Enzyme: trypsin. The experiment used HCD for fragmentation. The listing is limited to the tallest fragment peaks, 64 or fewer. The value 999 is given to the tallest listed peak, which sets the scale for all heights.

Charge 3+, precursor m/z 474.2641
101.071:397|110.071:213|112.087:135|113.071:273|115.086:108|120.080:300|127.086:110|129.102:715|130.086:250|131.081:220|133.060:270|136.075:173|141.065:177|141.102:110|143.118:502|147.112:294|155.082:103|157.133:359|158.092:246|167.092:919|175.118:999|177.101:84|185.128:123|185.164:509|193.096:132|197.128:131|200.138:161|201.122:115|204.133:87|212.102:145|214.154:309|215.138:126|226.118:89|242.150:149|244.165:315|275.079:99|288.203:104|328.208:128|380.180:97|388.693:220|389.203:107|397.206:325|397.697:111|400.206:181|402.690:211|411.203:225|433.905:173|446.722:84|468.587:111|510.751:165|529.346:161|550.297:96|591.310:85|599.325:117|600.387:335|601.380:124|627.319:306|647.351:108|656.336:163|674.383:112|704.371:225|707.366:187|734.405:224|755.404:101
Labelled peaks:
175.118,y1
288.203,y2
529.346,y4
600.387,y5
627.319,b5
411.203,b6^2
446.722,b7^2
510.751,b8^2
158.092,y1-NH3
127.086,b2-NH3^2
402.690,b6-NH3^2
599.325,a5
468.587,precursor-NH3^3
101.071,immonium Q
110.071,immonium H
112.087,immonium R-NH3
Top hit: RLENNH(+57.02)AQLLR - very likely
Mods: carbamidomethylation on H6
Molecular formula: C59H101N23O18
Error: +0.7 ppm
Matched intensity: 28%
Bonds covered: 6 of 10
Measured neutral mass: 1419.770 Da